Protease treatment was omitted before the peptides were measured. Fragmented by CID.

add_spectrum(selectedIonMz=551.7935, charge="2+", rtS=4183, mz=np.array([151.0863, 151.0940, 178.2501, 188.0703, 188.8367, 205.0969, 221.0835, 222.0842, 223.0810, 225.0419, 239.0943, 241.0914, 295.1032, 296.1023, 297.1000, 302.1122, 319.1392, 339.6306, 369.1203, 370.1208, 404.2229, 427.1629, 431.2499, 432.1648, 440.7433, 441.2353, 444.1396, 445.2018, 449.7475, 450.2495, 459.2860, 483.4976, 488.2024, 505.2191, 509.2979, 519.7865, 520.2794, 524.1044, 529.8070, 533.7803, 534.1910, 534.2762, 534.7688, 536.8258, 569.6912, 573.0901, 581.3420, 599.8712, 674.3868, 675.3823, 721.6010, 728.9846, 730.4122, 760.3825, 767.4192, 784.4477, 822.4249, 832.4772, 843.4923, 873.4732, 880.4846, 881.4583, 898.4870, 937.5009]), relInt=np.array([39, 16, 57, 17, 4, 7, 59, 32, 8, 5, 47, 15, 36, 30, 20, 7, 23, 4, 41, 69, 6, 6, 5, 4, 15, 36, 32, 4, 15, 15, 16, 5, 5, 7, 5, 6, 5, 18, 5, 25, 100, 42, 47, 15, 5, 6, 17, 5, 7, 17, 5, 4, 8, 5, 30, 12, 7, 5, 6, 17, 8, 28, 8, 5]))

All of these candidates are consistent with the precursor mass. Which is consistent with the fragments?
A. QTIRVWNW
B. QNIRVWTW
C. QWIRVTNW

It is A, QTIRVWNW. Matching the b and y ions to the spectrum gives 8 for A, 3 for B and 5 for C.

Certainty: very strong
Fragment matches: 205.0969 y1, 302.1122 y2-NH3, 319.1392 y2, 440.7433 b7-H2O 2+, 441.2353 b7-NH3 2+, 449.7475 b7 2+, 450.2495 b7 2+ isotope, 505.2191 y3, 581.3420 b5-NH3, 760.3825 y5, 767.4192 b6-NH3, 784.4477 b6, 873.4732 y6, 880.4846 b7-H2O, 881.4583 b7-NH3, 898.4870 b7